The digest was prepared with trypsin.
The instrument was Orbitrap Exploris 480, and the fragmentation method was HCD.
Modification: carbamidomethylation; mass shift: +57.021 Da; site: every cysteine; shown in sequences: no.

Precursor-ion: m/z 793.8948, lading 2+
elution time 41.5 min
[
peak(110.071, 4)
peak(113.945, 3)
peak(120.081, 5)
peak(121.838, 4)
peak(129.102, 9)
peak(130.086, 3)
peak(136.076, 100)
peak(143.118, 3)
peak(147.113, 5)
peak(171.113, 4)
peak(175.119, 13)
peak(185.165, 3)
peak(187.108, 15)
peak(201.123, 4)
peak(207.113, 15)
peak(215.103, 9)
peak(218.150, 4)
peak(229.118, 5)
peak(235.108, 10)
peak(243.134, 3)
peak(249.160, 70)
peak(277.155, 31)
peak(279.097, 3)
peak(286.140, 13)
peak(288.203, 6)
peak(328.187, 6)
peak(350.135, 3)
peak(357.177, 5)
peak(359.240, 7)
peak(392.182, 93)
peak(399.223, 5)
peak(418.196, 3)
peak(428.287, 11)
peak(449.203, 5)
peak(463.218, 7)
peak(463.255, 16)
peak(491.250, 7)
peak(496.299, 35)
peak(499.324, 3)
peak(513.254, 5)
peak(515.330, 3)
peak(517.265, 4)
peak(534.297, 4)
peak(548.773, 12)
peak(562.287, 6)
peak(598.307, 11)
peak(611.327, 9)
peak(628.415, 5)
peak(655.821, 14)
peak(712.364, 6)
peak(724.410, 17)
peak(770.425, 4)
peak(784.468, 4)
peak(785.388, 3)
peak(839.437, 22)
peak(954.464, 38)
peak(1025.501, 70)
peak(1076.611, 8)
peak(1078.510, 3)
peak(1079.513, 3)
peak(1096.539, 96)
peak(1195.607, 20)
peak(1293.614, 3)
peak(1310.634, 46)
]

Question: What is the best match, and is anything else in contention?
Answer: YLDVAADDLDHALR
Estimated probability: 99%
Other candidates: none found

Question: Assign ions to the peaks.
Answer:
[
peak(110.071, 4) imm(H)
peak(113.945, 3) ?
peak(120.081, 5) ?
peak(121.838, 4) ?
peak(129.102, 9) ?
peak(130.086, 3) ?
peak(136.076, 100) imm(Y)
peak(143.118, 3) internal VA-28
peak(147.113, 5) ?
peak(171.113, 4) internal VA
peak(175.119, 13) y1
peak(185.165, 3) ?
peak(187.108, 15) internal DV-28
peak(201.123, 4) internal LD-28
peak(207.113, 15) ?
peak(215.103, 9) internal DV
peak(218.150, 4) ?
peak(229.118, 5) internal LD
peak(235.108, 10) ?
peak(243.134, 3) ?
peak(249.160, 70) a2
peak(277.155, 31) b2
peak(279.097, 3) ?
peak(286.140, 13) internal DVA
peak(288.203, 6) y2
peak(328.187, 6) internal LDV
peak(350.135, 3) ?
peak(357.177, 5) internal DVAA
peak(359.240, 7) y3
peak(392.182, 93) b3
peak(399.223, 5) internal LDVA
peak(418.196, 3) ?
peak(428.287, 11) ?
peak(449.203, 5) ?
peak(463.218, 7) ?
peak(463.255, 16) a4
peak(491.250, 7) b4
peak(496.299, 35) y4
peak(499.324, 3) ?
peak(513.254, 5) y9(2+)
peak(515.330, 3) ?
peak(517.265, 4) ?
peak(534.297, 4) ?
peak(548.773, 12) y10(2+)
peak(562.287, 6) b5
peak(598.307, 11) y11(2+)
peak(611.327, 9) y5
peak(628.415, 5) ?
peak(655.821, 14) y12(2+)
peak(712.364, 6) y13(2+)
peak(724.410, 17) y6
peak(770.425, 4) ?
peak(784.468, 4) ?
peak(785.388, 3) precursor-17(2+)
peak(839.437, 22) y7
peak(954.464, 38) y8
peak(1025.501, 70) y9
peak(1076.611, 8) ?
peak(1078.510, 3) ?
peak(1079.513, 3) y10-17
peak(1096.539, 96) y10
peak(1195.607, 20) y11
peak(1293.614, 3) y12-17
peak(1310.634, 46) y12
]

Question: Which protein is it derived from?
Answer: Urocanate hydratase (hutU, A0ABY3GX94, Streptomyces albidoflavus), residues 209 to 222.

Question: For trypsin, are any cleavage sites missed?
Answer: None were missed.

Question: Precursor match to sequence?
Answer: The deviation from the calculated m/z of 793.8941 is +0.9 ppm.

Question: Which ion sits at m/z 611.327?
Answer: mz=611.327; ion=y5; description=the last 5 residues (DHALR), charge 1+